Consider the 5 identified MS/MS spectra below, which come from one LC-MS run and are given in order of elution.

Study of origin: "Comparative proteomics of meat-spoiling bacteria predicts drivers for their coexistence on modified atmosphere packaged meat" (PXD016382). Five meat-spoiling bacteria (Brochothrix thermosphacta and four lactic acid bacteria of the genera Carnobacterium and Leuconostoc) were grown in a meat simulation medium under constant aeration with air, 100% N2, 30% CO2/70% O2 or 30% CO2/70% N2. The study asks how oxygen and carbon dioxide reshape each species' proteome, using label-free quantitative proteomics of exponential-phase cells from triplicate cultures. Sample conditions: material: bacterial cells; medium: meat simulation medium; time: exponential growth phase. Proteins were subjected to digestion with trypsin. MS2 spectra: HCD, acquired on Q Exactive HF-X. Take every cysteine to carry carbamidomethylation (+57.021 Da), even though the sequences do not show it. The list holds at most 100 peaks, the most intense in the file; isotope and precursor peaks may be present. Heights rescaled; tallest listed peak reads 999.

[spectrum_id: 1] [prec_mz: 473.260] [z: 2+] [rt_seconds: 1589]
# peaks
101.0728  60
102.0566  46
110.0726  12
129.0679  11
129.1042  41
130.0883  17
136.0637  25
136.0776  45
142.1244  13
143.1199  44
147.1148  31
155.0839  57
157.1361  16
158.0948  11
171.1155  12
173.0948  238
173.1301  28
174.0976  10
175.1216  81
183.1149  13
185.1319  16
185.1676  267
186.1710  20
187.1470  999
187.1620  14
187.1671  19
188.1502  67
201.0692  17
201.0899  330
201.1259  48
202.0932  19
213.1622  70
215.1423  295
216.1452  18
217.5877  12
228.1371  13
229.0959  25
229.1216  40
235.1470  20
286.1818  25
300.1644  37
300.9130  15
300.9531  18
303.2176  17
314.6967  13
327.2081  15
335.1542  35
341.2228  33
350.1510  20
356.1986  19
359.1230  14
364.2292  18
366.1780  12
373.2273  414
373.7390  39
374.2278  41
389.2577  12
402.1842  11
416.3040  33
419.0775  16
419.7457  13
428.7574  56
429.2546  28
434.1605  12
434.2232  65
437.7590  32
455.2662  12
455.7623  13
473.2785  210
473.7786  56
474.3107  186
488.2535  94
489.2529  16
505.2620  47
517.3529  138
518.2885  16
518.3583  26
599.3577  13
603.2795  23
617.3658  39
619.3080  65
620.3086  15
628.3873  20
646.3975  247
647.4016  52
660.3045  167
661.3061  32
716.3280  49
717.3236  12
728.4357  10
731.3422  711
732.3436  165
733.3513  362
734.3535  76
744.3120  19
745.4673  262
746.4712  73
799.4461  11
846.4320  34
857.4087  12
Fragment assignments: y6 (733.35); a2 (185.17); y1 (175.12); y6 iso1 (734.35); b2 (213.16); y5 (619.31); y3 (434.22); y6-NH3 (716.33); y4 (505.26); y2 (335.15); y7 (846.43); a2 iso1 (186.17); y5 iso1 (620.31); b3 (327.21); y1-NH3 (158.09)
Possible sequences:
- VINNAVCR (0.99)
Molecular formula: C38H68N14O12S
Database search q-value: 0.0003

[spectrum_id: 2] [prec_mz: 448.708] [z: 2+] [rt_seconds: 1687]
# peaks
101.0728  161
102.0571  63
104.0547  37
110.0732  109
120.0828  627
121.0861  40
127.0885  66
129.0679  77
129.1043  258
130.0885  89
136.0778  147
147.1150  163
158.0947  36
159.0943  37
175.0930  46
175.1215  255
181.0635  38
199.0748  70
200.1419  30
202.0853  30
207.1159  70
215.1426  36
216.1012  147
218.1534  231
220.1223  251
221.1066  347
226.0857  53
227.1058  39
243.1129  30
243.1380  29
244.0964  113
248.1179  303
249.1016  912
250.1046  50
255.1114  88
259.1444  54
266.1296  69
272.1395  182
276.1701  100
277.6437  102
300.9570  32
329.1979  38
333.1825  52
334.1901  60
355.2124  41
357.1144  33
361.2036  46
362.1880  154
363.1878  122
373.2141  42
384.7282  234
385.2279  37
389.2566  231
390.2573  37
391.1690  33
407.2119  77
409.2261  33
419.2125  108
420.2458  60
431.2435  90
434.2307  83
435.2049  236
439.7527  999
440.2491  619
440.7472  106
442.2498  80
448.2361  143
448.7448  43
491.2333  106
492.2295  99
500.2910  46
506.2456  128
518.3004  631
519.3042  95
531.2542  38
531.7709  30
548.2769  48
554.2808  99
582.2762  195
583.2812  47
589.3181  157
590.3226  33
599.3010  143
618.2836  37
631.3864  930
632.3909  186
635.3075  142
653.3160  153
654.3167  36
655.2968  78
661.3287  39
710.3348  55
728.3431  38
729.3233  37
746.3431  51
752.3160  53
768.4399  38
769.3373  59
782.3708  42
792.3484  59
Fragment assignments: immonium F (120.08); y1 (175.12); y5-CH4SO (589.32); y5 (653.32); a2 (216.10); y5-H2O (635.31); y4 (506.25); b2 (244.10); y3 (419.21); y4-CH4SO (442.25); immonium E (102.06); b2-H2O (226.09); y3-CH4SO (355.21); immonium F iso1 (121.09); immonium M (104.05); y1-NH3 (158.09); y5 iso1 (654.32); b3 (391.17); y5-CH4SO iso1 (590.32)
Possible sequences:
- NEFSPM(+15.99)R (0.90)
Molecular formula: C37H57N11O13S
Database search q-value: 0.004
Another precursor seems to contribute: DRYFQSNTDAK, 3+, precursor 448.88. Ions: y1 (147.12); y2 (218.15); b2 (272.14); y3 (333.18); y4 (434.23); b3 (435.20); y5 (548.28); b4 (582.28); b5 (710.33)

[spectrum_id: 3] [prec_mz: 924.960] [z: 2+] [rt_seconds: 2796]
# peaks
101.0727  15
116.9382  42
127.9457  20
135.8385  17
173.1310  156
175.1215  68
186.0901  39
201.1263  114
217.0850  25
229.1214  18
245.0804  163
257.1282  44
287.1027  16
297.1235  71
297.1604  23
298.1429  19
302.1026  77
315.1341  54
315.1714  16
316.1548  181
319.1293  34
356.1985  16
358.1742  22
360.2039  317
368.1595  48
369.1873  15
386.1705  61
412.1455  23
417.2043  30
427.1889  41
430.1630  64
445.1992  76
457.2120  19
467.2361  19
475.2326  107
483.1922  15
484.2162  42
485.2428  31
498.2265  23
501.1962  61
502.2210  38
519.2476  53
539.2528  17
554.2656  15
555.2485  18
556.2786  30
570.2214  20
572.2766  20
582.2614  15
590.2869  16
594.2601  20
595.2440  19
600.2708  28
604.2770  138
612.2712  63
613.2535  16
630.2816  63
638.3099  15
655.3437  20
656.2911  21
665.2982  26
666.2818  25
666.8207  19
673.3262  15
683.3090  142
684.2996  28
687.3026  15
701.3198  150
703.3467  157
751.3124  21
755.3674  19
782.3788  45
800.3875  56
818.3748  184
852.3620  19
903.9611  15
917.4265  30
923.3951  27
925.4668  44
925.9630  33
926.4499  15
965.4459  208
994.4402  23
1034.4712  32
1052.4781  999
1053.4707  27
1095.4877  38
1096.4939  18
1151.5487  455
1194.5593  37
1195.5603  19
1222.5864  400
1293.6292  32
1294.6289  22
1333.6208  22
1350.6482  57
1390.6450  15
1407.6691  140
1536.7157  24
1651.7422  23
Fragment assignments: y1 (175.12); b4 (386.17); b4-H2O (368.16); y10 (1095.49); y11 (1194.56); y12 (1293.63); b6 (556.28); y9 (994.44); a4 (358.17); y12 iso1 (1294.63); y6 (751.31); b7 (655.34); y7 (852.36); y11 iso1 (1195.56); b5 (457.21); y10 iso1 (1096.49); b6-NH3 (539.25); b3 (287.10); y12-H2O(2+) (638.31)
Possible sequences:
- GDNVAVVVTAATGETCER (0.90)
Molecular formula: C74H125N23O30S
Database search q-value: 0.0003

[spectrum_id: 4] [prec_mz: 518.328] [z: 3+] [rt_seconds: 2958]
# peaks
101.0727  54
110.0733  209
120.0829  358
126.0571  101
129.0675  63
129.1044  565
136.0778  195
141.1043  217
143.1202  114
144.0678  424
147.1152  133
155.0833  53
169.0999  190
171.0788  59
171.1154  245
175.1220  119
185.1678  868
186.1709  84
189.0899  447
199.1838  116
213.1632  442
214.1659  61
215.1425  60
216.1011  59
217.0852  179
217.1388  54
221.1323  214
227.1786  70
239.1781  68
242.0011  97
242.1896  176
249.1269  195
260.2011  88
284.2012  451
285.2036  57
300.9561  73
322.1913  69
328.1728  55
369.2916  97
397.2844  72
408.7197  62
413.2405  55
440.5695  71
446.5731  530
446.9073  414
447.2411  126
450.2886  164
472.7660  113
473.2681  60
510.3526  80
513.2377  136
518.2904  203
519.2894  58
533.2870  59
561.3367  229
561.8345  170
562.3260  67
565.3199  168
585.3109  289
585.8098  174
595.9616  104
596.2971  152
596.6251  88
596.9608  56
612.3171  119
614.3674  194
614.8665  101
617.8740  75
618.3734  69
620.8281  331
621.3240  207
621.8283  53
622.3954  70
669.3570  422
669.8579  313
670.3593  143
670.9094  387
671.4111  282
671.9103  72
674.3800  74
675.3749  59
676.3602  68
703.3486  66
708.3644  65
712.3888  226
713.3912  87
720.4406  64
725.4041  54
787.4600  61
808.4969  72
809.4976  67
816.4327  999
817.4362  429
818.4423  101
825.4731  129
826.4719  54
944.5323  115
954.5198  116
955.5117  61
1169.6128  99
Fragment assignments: y8 (816.43); a2 (185.17); internal-LGL (284.20); b2 (213.16); y8 iso1 (817.44); y13(2+) (670.91); y13(2+) iso1 (671.41); y12(2+) (614.37); y1 (175.12); y9 (944.53); y9(2+) (472.77); y8 iso2 (818.44); y12(2+) iso1 (614.87); a2 iso1 (186.17); internal-LGLL (397.28); y13(2+) iso2 (671.91); y14(2+) (720.44); y8(2+) (408.72); b2 iso1 (214.17); y9(2+) iso1 (473.27); internal-ASG (216.10); internal-LGL iso1 (285.20)
Possible sequences:
- IVLGLLKPASGEVTR (0.99)
Molecular formula: C70H125N19O20
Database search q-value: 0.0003
Another precursor seems to contribute: DTPASQELFDKFR, 3+, precursor 518.60. Ions: b2 (217.09); y2 (322.19); y3 (450.29); y4 (565.32); y5 (712.39); y6 (825.47); y7 (954.52); y9 (1169.61)

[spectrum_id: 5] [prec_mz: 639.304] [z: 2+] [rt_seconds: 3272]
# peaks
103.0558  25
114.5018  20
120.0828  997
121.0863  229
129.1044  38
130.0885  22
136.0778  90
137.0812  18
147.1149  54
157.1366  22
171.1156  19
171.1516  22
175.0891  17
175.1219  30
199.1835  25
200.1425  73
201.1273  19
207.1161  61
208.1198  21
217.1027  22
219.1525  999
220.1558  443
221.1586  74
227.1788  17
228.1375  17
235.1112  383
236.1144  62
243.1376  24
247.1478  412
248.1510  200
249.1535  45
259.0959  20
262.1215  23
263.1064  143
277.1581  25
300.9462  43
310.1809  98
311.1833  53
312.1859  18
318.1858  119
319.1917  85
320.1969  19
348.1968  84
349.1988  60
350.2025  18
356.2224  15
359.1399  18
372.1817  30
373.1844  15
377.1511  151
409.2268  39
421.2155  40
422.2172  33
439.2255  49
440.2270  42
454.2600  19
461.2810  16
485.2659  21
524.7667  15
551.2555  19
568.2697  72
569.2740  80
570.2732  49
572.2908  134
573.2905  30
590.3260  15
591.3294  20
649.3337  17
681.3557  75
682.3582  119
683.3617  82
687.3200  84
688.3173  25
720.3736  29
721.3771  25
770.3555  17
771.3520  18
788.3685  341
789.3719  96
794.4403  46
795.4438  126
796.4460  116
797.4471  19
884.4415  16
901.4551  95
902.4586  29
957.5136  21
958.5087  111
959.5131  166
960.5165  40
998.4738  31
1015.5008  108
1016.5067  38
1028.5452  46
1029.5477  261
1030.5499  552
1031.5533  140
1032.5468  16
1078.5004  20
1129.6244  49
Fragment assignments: immonium F (120.08); a2 (235.11); y6 (788.37); immonium F iso1 (121.09); b3 (377.15); b2 (263.11); y4 (572.29); y8 (1015.50); y6 iso1 (789.37); y7 (901.46); immonium Y (136.08); y5 (687.32); a2 iso1 (236.11); y3 (409.23); y8 iso1 (1016.51); y8-NH3 (998.47); y4 iso1 (573.29); y1 (175.12); y7 iso1 (902.46); y5 iso1 (688.32); b3-H2O (359.14); immonium Y iso1 (137.08); y6-H2O iso1 (771.35); y6-H2O (770.36)
Possible sequences:
- DFNITDYSFR (0.99)
Molecular formula: C58H80N14O19
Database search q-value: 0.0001
Another precursor seems to contribute: FVAYLIEEYK, 2+, precursor 637.85. Ions: y1 (147.11); b2 (247.15); y2 (310.18); b3 (318.19); y3 (439.23); y4 (568.27); y5 (681.36); y6 (794.44); y8 (1028.55)